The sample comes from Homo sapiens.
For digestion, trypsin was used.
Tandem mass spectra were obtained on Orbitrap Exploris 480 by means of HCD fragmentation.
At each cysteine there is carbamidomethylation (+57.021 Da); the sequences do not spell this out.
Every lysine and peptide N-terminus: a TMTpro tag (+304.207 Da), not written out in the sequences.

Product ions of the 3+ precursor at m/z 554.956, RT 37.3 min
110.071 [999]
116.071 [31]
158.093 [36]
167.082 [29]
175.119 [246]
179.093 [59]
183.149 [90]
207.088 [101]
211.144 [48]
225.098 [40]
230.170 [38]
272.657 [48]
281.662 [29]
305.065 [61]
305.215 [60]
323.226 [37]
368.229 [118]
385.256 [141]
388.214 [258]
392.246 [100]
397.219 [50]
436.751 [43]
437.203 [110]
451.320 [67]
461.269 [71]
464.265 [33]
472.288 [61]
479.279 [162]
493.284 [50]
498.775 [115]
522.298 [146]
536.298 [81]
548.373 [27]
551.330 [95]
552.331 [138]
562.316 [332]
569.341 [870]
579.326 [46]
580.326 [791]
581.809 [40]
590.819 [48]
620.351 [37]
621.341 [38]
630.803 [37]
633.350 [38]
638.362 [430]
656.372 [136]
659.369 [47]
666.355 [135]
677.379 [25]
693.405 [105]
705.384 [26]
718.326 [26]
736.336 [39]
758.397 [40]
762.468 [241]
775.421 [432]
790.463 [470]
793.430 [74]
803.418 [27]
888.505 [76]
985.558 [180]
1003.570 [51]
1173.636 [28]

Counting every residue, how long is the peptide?
It contains 12 residues.

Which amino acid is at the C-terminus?
R, arginine.

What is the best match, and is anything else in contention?
#1 SSTPLHS(ph)PSPIR (99%)

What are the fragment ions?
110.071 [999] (imm(H))
116.071 [31] (none)
158.093 [36] (y1-NH3)
167.082 [29] (none)
175.119 [246] (y1)
179.093 [59] (none)
183.149 [90] (internal PL-CO)
207.088 [101] (none)
211.144 [48] (internal PL)
225.098 [40] (none)
230.170 [38] (none)
272.657 [48] (none)
281.662 [29] (none)
305.065 [61] (internal HS(ph))
305.215 [60] (cleaved tag)
323.226 [37] (none)
368.229 [118] (y3-NH3)
385.256 [141] (y3)
388.214 [258] (y7-H3PO4(2+))
392.246 [100] (b1)
397.219 [50] (none)
436.751 [43] (none)
437.203 [110] (y7(2+))
451.320 [67] (none)
461.269 [71] (b2-H2O)
464.265 [33] (b6(2+))
472.288 [61] (y4)
479.279 [162] (b2)
493.284 [50] (y9-H3PO4(2+))
498.775 [115] (b7-H3PO4(2+))
522.298 [146] (precursor-H3PO4(3+))
536.298 [81] (none)
548.373 [27] (none)
551.330 [95] (y5-H2O)
552.331 [138] (a3)
562.316 [332] (b3-H2O)
569.341 [870] (y5)
579.326 [46] (none)
580.326 [791] (b3)
581.809 [40] (none)
590.819 [48] (b9-H3PO4(2+))
620.351 [37] (none)
621.341 [38] (none)
630.803 [37] (b9-H2O(2+))
633.350 [38] (none)
638.362 [430] (y6-H3PO4)
656.372 [136] (none)
659.369 [47] (b4-H2O)
666.355 [135] (none)
677.379 [25] (b4)
693.405 [105] (none)
705.384 [26] (none)
718.326 [26] (y6-H2O)
736.336 [39] (y6)
758.397 [40] (none)
762.468 [241] (a5)
775.421 [432] (y7-H3PO4)
790.463 [470] (b5)
793.430 [74] (none)
803.418 [27] (none)
888.505 [76] (y8-H3PO4)
985.558 [180] (y9-H3PO4)
1003.570 [51] (none)
1173.636 [28] (y11-H3PO4)

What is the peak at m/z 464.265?
You are looking at b6(2+) at m/z 464.265, which corresponds to the first 6 residues (SSTPLH), charge 2+.

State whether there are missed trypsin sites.
Missed sites: 0.

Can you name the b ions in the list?
b1, b2, b3, b4, b5 and b6.

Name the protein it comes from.
BAG family molecular chaperone regulator 3 (BAG3, O95817), residues 283 to 294.